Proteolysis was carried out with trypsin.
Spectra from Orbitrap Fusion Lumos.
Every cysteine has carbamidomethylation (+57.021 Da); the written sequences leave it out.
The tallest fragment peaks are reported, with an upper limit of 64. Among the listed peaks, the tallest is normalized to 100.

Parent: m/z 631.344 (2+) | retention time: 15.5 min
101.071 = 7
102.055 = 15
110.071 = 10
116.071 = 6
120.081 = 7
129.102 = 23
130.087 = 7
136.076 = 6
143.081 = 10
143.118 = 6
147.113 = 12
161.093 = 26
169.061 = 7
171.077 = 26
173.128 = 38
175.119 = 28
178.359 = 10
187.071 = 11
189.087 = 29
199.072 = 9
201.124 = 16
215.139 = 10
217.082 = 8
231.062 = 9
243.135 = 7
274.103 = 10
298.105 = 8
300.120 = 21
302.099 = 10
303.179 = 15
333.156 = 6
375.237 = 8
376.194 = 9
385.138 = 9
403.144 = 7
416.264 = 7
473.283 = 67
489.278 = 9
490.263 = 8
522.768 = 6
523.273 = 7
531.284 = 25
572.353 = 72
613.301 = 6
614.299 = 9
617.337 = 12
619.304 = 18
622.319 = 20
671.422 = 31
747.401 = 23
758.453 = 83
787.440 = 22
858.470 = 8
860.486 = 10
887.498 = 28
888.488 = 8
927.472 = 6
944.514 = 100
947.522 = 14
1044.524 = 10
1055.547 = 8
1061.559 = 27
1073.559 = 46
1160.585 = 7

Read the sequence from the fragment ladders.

At charge 2+, a precursor m/z of 631.344 gives a neutral mass of 1260.673 Da.

The y ladder begins at 19.018 (water plus a proton) and is read from the C-terminus:
y1 175.119: +156.101 = R
y3 375.237: +200.118 = possibly L/I + S, or T + V (order not shown)
y4 490.263: +115.026 = D
y5 619.304: +129.041 = E
y6 747.401: +128.097 = K
y7 860.486: +113.085 = L/I
y8 947.522: +87.036 = S
y9 1061.559: +114.037 = N
Taking the last y ion from MH+ leaves 200.12 = possibly L/I + S, or T + V (order not shown)

These steps get as far as [gap 200.12]NSLKED[gap 200.118]R, leaving the gaps open. Leu and Ile weigh the same, so both are written L.

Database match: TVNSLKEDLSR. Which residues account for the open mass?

200.12 = TV (calculated 200.116)
200.118 = LS (calculated 200.116)
The peptide's calculated mass is 1260.667 Da.

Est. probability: 99%
Annotation: immonium E at 102.055, a2 at 173.128, y1 at 175.119, b2 at 201.124, y3 at 375.237, y4 at 490.263, y9-NH3 2+ at 522.768, y9-NH3 2+ isotope at 523.273, y9 2+ at 531.284, y5 at 619.304, y6 at 747.401, y7 at 860.486, y8 at 947.522, y9-NH3 at 1044.524, y9 at 1061.559